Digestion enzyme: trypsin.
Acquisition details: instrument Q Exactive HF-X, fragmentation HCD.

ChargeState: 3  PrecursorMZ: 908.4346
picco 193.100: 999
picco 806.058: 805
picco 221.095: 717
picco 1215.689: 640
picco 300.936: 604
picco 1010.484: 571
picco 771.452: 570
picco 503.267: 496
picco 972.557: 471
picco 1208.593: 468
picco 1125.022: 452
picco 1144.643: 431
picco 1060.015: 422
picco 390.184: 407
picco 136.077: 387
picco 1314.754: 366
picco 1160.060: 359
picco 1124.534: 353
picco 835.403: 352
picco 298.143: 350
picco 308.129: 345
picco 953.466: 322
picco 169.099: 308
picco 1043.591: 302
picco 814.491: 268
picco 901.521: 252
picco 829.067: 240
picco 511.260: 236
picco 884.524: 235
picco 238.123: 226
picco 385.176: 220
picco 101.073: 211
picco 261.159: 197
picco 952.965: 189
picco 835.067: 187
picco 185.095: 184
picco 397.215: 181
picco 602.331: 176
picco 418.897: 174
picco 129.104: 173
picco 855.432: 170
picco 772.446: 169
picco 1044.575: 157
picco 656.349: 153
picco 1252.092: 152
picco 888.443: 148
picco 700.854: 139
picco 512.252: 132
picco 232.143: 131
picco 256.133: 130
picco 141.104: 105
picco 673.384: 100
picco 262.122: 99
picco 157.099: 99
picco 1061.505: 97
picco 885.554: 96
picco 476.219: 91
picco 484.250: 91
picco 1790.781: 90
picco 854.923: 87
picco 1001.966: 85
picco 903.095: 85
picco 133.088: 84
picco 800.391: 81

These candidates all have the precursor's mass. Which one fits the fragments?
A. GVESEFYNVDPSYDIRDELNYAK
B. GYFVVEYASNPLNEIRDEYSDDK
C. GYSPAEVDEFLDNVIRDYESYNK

(C)
Series b and y, matched ions: 1 for A, 2 for B and 15 for C.

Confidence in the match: confident, 99%
Fragment assignments: 193.100 -> a_2, 806.058 -> y_20^3, 221.095 -> b_2, 1010.484 -> y_16^2, 1208.593 -> y_20^2, 1060.015 -> y_17^2, 136.077 -> immonium Y, 1160.060 -> y_19^2, 1124.534 -> y_18^2, 835.403 -> y_21^3 iso1, 298.143 -> internal PAE, 308.129 -> b_3, 953.466 -> y_15^2 iso1, 511.260 -> y_4, 385.176 -> internal SPAE, 261.159 -> y_2, 952.965 -> y_15^2, 835.067 -> y_21^3, 397.215 -> internal PAEV, 129.104 -> y_1-18, 1252.092 -> y_21^2, 888.443 -> y_14^2, 700.854 -> y_11^2, 256.133 -> y_4^2, 476.219 -> b_5, 1001.966 -> y_16-17^2